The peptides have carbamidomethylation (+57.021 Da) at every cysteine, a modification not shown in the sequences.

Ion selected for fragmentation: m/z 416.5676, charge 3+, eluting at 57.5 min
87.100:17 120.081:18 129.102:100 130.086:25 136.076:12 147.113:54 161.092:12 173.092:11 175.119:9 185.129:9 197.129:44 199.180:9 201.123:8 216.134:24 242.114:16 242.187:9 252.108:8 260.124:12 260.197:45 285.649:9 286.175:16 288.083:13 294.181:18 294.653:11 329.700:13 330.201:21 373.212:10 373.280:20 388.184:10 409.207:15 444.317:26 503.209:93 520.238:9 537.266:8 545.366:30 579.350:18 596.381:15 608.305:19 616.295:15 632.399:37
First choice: SKGDDLSTAILK
Est. probability: 0.99
Alternative assignments: none found
Modifications: none
Precursor mass error: +3.3 ppm
Matched intensity: 67%
Organism: Homo sapiens
Precursor neutral mass: 1246.681 Da
Stretches of unproven order: S1-K2, G3-D4
Ions assigned:
129.102	y1-H2O
503.209	b5
147.113	y1
260.197	y2
632.399	y6
545.366	y5
444.317	y4
130.086	y1-NH3
216.134	b2
373.280	y3
286.175	internal-TAI
242.114	internal-STA-H2O
616.295	b6
288.083	internal-GDD
260.124	internal-STA
173.092	internal-TA
388.184	b4
185.129	internal-AI
242.187	y2-H2O
201.123	internal-LS
252.108	b5++

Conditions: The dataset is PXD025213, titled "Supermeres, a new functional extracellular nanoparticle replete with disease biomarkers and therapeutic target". Species: Homo sapiens. Proteins were proteolysed with trypsin. MS instrument: Q Exactive Plus | fragmentation: HCD.